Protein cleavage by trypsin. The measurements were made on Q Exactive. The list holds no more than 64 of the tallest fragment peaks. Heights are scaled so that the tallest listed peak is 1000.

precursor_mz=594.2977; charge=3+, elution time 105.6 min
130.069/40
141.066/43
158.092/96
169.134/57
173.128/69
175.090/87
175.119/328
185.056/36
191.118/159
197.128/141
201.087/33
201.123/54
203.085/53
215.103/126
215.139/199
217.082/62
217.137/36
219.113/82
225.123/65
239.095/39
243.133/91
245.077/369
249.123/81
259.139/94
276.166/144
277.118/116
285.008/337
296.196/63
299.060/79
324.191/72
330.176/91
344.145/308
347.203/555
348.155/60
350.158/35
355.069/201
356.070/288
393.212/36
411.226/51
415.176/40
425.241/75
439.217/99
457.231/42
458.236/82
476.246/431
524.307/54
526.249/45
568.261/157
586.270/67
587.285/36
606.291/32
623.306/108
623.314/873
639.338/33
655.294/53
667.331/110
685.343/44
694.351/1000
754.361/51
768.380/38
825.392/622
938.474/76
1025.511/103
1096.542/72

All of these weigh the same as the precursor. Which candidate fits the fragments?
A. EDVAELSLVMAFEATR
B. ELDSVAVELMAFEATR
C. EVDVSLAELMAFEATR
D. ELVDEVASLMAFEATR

Result: D, ELVDEVASLMAFEATR.

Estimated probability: 99%
Assigned peaks: y(1) = 175.119, y(2) = 276.166, y(3) = 347.203, y(4) = 476.246, y(5) = 623.314, y(6) = 694.351, y(7) = 825.392, y(8) = 938.474, y(9) = 1025.511, y(10) = 1096.542, b(2) = 243.133, b(4) = 457.231, b(5) = 586.270, b(6) = 685.343, y(1)-NH3 = 158.092, y(2)-NH3 = 259.139, y(3)-NH3 = 330.176, y(4)-H2O = 458.236, y(5)-NH3 = 606.291, b(2)-H2O = 225.123, b(3)-H2O = 324.191, b(4)-H2O = 439.217, b(5)-H2O = 568.261, b(6)-H2O = 667.331, a(2) = 215.139, int SL-CO = 173.128, int MA-CO = 175.090, int AF-CO = 191.118, int EA = 201.087, int SL = 201.123, int MA = 203.085, int VD = 215.103, int DE-CO = 217.082, int AF = 219.113, int DE = 245.077, int FE-CO = 249.123, int FE = 277.118, int VDE = 344.145, int AFE = 348.155